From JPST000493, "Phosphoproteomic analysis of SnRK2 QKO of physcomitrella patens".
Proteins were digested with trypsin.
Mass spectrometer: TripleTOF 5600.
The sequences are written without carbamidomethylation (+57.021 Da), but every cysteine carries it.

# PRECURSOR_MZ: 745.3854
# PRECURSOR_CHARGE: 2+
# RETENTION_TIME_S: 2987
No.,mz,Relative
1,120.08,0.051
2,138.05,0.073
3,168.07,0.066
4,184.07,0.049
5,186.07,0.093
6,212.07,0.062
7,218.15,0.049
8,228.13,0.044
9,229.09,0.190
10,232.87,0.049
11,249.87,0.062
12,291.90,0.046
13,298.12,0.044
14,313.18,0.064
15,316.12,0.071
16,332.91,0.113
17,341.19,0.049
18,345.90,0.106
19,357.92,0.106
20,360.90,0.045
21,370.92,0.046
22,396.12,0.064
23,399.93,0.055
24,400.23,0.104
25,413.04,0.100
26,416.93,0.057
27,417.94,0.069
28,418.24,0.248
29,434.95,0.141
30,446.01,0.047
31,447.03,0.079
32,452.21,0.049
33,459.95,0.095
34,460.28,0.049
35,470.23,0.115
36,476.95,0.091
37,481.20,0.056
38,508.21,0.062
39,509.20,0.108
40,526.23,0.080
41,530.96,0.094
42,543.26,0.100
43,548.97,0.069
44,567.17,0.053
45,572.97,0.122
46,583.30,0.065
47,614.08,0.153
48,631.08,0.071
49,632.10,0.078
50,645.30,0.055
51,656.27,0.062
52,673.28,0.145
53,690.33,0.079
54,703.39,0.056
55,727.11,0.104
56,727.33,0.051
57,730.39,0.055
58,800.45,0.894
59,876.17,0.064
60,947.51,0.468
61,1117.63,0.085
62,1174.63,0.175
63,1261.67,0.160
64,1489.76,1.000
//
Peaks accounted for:
ion	m/z
y4	460.28
y7	703.39
y8	800.45
y9	947.51
y11	1117.63
y12	1174.63
y13	1261.67
b2	229.09
b3	316.12
b6	543.26
b7	690.33
b2-NH3	212.07
b3-H2O	298.12
b6-NH3	526.23
b7-NH3	673.28
prec	1489.76
internal GGL	228.13
internal PSGVEI	583.30
immonium F	120.08
Match: NNSGGLFPSGVEIAK
Chance of being right: 99%
Formula: C65H104N18O22
Calculated monoisotopic mass: 1488.7573 Da
Explained intensity: 52%